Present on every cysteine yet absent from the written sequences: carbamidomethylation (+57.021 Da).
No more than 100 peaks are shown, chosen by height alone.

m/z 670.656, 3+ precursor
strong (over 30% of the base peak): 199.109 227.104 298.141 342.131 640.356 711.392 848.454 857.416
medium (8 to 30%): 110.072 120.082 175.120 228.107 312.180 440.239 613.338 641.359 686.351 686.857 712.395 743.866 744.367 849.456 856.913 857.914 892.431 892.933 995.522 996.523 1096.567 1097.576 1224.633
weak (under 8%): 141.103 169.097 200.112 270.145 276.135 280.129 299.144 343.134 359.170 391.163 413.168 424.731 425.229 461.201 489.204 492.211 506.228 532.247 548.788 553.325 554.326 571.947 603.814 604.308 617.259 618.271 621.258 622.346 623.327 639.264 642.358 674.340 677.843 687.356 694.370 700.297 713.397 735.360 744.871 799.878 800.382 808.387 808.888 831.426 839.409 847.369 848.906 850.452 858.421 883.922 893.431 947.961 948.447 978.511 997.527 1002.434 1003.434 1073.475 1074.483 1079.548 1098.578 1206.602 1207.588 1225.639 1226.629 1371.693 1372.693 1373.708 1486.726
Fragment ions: 110.072: Imm-H | 120.082: Imm-F | 141.103: internal AP-CO | 169.097: internal AP | 175.120: y1 | 199.109: a2 | 200.112: a2 M+1 | 227.104: b2 | 228.107: b2 M+1 | 270.145: a3 | 276.135: internal FQ | 280.129: b3-H2O | 298.141: b3 | 299.144: b3 M+1 | 312.180: y2 | 342.131: internal PED | 343.134: internal PED M+1 | 391.163: internal DFQ | 413.168: internal APED | 424.731: y7^2 | 425.229: y7^2 M+1 | 440.239: y3 | 492.211: internal DFQT | 506.228: b5-H2O | 548.788: y9^2 | 553.325: y4 | 554.326: y4 M+1 | 603.814: y10-H2O^2 | 604.308: y10-NH3^2 | 617.259: internal PEDFQ | 621.258: b6-H2O | 622.346: y5-H2O | 623.327: y5-NH3 | 639.264: b6 | 640.356: y5 | 641.359: y5 M+1 | 642.358: y5 M+2 | 677.843: y11-NH3^2 | 686.351: y11^2 | 686.857: y11^2 M+1 | 687.356: y11^2 M+2 | 694.370: y6-NH3 | 711.392: y6 | 712.395: y6 M+1 | 713.397: y6 M+2 | 735.360: y12-NH3^2 | 743.866: y12^2 | 744.367: y12^2 M+1 | 744.871: y12^2 M+2 | 799.878: y13-NH3^2 | 800.382: y13-NH3^2 M+1 | 808.387: y13^2 | 808.888: y13^2 M+1 | 831.426: y7-NH3 | 848.454: y7 | 849.456: y7 M+1 | 850.452: y7 M+2 | 856.913: y14^2 | 857.416: y14^2 M+1 | 857.914: y14^2 M+2 | 858.421: y14^2 M+3 | 883.922: y15-NH3^2 | 892.431: y15^2 | 892.933: y15^2 M+1 | 893.431: y15^2 M+2 | 948.447: y16-NH3^2 | 995.522: y8 | 996.523: y8 M+1 | 997.527: y8 M+2 | 1079.548: y9-NH3 | 1096.567: y9 | 1097.576: y9 M+1 | 1098.578: y9 M+2 | 1224.633: y10 | 1225.639: y10 M+1 | 1371.693: y11 | 1372.693: y11 M+1 | 1373.708: y11 M+2 | 1486.726: y12
Peptide matches:
1. PEAPEDFQTFHASLQHR (firm, 99%)
Modified residues: none
Formula: C89H128N26O28
Monoisotopic mass: 2008.9391 Da
Backbone bonds with an ion: 15 of 16
From protein: Archaemetzincin-1 (AMZ1, Q400G9)
Stretches of unproven order: P1-E2

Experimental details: The sample was taken from Homo sapiens. The proteins underwent trypsin digestion. Method used for fragmentation: HCD.